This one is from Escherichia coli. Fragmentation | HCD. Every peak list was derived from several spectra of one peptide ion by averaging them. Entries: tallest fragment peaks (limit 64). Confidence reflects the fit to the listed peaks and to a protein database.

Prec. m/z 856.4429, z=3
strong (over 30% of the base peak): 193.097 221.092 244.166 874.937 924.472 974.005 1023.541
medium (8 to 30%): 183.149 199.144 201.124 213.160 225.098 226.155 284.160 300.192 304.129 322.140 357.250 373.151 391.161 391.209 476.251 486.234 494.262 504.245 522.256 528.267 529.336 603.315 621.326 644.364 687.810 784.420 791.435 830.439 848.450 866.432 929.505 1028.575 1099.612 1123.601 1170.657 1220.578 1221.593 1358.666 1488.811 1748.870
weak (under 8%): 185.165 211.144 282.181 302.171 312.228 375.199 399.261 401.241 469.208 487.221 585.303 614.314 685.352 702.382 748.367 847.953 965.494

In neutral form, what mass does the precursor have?
That works out to 2566.307 Da: (m/z − 1.00728) × 3.

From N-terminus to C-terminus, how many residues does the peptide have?
Peptide length = 24 residues.

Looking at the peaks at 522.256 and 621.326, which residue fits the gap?
The spacing comes out at 99.070. That corresponds to valine (V), residue mass 99.068.

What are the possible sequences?
- GYTSLVVVPVGHHSVEDFN[Deamidated]ATLPK, 0.99

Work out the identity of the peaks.
244.166 y2 | 874.937 y16++ | 193.097 a2 | 1023.541 y19++ | 974.005 y18++ | 924.472 y17++ | 221.092 b2 | 391.161 b4-H2O | 504.245 b5-H2O | 199.144 VV internal | 529.336 y5 | 322.140 b3 | 226.155 y2-H2O | 284.160 TSL-H2O internal | 1221.593 y11 | 304.129 b3-H2O | 201.124 SL internal | 603.315 b6-H2O | 1358.666 y12 | 225.098 HS internal | 1748.870 y16 | 300.192 SLV internal | 791.435 y7 | 357.250 y3 | 494.262 a5 | 1123.601 y21++ | 621.326 b6 | 644.364 y6 | 522.256 b5 | 213.160 LV internal | 528.267 PVGHH internal | 391.209 PVGH internal | 866.432 y16-NH3++ | 183.149 LP-CO internal | 748.367 y13++ | 399.261 SLVV internal | 302.171 TSL internal | 312.228 LVV internal | 702.382 b7-H2O | 211.144 LP internal | 965.494 y18-NH3++ | 401.241 TSLV internal | 282.181 SLV-H2O internal | 185.165 LV-CO internal

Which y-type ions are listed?
y2, y3, y5, y6, y7, y11, y12, y13, y16, y17, y18, y19 and y21.

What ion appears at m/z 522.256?
The identity of the m/z 522.256 peak is b5: the first 5 residues (GYTSL), charge 1+.

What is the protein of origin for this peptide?
Oxygen-insensitive NAD(P)H nitroreductase (nfsB, P38489), residues 182 to 205.

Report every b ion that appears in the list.
b2, b3, b5 and b6.